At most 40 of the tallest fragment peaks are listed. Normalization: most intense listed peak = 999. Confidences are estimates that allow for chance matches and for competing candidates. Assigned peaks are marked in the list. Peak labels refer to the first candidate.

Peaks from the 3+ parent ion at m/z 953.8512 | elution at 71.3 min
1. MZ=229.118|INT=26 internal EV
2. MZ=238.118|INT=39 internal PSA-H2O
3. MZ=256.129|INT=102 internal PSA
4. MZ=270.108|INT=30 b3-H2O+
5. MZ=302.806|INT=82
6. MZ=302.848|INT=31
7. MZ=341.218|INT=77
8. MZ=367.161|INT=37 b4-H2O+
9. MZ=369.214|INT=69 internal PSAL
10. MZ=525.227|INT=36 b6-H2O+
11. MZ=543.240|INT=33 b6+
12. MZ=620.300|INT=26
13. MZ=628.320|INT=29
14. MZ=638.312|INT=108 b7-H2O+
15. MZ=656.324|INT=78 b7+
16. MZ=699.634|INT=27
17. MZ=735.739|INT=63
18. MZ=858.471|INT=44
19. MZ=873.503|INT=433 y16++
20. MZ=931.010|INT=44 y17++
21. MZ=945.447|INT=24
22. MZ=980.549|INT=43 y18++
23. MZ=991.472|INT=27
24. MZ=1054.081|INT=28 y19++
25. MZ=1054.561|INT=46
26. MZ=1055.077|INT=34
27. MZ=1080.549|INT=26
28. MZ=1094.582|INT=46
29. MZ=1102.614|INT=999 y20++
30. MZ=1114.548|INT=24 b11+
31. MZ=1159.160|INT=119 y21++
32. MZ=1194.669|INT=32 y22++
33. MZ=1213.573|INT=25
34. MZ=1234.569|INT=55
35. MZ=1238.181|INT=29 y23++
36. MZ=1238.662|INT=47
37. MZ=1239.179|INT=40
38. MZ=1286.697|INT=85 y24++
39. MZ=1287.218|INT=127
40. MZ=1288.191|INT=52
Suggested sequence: GTEPSALPFVDPNARPLAPEVSIKTPR (prob. 0.90)
Calculated monoisotopic mass: 2858.5290 Da | Mass error: +1.0 ppm | Intensity explained: 72% | Bonds covered: 9 of 26 | Observed mass: 2858.532 Da | Order taken from the database: G1-E3, P12-R27

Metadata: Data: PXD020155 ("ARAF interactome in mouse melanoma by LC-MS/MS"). The sample derives from Mus musculus. Experimental condition: strain: NRAS-mutated mouse melanoma cells; material: cultured melanoma cells; medium: HAM F-12 with 10% fetal bovine serum; extract: anti-ARAF immunoprecipitation, on-bead tryptic digest. The proteins had been digested by trypsin. Instrument: Q Exactive HF-X, HCD.